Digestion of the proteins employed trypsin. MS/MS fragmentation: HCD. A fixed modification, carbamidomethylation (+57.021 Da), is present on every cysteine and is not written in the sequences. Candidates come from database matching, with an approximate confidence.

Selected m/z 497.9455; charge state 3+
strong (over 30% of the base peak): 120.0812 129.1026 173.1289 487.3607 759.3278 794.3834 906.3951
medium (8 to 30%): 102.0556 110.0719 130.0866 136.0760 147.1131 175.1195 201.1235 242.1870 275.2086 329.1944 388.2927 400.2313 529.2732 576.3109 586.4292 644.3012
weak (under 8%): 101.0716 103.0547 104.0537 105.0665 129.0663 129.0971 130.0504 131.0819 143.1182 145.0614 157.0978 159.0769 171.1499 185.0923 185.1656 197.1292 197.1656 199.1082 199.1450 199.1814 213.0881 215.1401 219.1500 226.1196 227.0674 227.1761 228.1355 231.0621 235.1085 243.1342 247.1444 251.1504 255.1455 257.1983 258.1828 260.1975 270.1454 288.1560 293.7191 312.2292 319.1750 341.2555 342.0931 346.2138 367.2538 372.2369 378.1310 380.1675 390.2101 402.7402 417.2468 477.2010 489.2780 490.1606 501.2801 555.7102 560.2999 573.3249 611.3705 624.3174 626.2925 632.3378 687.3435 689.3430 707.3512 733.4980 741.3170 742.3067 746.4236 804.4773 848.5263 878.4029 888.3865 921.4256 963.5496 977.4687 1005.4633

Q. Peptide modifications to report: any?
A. Yes, record deamidation on N6.

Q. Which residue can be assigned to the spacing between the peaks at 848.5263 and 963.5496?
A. Peak-to-peak difference 115.0233; matches asparagine (N) with deamidation, residue mass 115.0269.

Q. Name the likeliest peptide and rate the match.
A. RTAAEN[+0.9840]DFVVLKK, probability 99%

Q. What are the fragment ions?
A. [(147.1131, "y1 +K"), (275.2086, "y2 +K"), (388.2927, "y3 +L"), (487.3607, "y4 +V"), (586.4292, "y5 +V"), (293.7191, "y5^2"), (733.4980, "y6 +F"), (367.2538, "y6^2"), (848.5263, "y7 +D"), (963.5496, "y8 +N[+0.9840]"), (329.1944, "b3 +RTA"), (400.2313, "b4 +A"), (529.2732, "b5 +E"), (644.3012, "b6 +N[+0.9840]"), (759.3278, "b7 +D"), (380.1675, "b7^2"), (906.3951, "b8 +F"), (1005.4633, "b9 +V"), (129.1026, "y1-18"), (130.0866, "y1-17"), (257.1983, "y2-18"), (258.1828, "y2-17"), (626.2925, "b6-18"), (741.3170, "b7-18"), (742.3067, "b7-17"), (888.3865, "b8-18"), (372.2369, "a4"), (501.2801, "a5"), (878.4029, "a8"), (977.4687, "a9"), (171.1499, "int(VV-28)"), (199.1450, "int(VV)"), (219.1500, "int(FV-28)"), (231.0621, "int(N[+0.9840]D)"), (242.1870, "int(LK)"), (247.1444, "int(FV)"), (312.2292, "int(VVL)"), (341.2555, "int(VLK)"), (346.2138, "int(FVV)"), (378.1310, "int(N[+0.9840]DF)"), (477.2010, "int(N[+0.9840]DFV)"), (102.0556, "Imm-E"), (120.0812, "Imm-F")]

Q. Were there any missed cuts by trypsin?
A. No cut occurred after R1 and K12, so the count is 2.

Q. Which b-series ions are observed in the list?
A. b3, b4, b5, b6, b7, b8 and b9.

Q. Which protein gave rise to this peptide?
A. Keratin, type II cytoskeletal 4 (KRT4, P19013), residues 234 to 246.